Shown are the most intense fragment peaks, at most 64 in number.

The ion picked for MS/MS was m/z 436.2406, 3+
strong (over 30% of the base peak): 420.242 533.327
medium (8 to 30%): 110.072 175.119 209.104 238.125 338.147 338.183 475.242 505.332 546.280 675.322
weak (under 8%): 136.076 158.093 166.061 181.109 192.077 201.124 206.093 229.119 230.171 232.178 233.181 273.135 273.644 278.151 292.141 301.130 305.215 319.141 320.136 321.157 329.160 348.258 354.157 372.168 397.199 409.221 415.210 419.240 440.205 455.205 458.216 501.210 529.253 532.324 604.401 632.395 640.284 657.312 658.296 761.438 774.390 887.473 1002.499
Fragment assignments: 175.119 is y1 +R, 338.183 is y2 +Y, 475.242 is y3 +H, 238.125 is y3^2+, 546.280 is y4 +A, 273.644 is y4^2+, 675.322 is y5 +E, 774.390 is y6 +V, 887.473 is y7 +I, 420.242 is b1 +[TMTpro]-D, 533.327 is b2 +I, 632.395 is b3 +V, 761.438 is b4 +E, 158.093 is y1-17, 321.157 is y2-17, 458.216 is y3-17, 529.253 is y4-17, 657.312 is y5-18, 658.296 is y5-17, 329.160 is y5-18^2+, 505.332 is a2, 604.401 is a3, 181.109 is internal-AH-28, 201.124 is internal-VE-28, 209.104 is internal-AH, 229.119 is internal-VE, 273.135 is internal-HY-28, 301.130 is internal-HY, 320.136 is internal-EAH-18, 338.147 is internal-EAH, 372.168 is internal-AHY, 501.210 is internal-EAHY, 110.072 is Imm-H, 136.076 is Imm-Y, 305.215 is whole tag
Call: [TMTpro]-DIVEAHYR - 0.99
Elemental formula: C52[13C]7H92N14[15N]2O17
Matched intensity: 91%
Precursor neutral mass: 1305.700 Da
Order taken from the database: none

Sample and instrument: The specimen is from Mus musculus. Experimental condition: strain: Ts65Dn x B6C3F1 offspring; material: cerebral cortex synaptic fraction; extract: Triton-insoluble synaptic fraction. Digestion: trypsin. The instrument used was Orbitrap Fusion.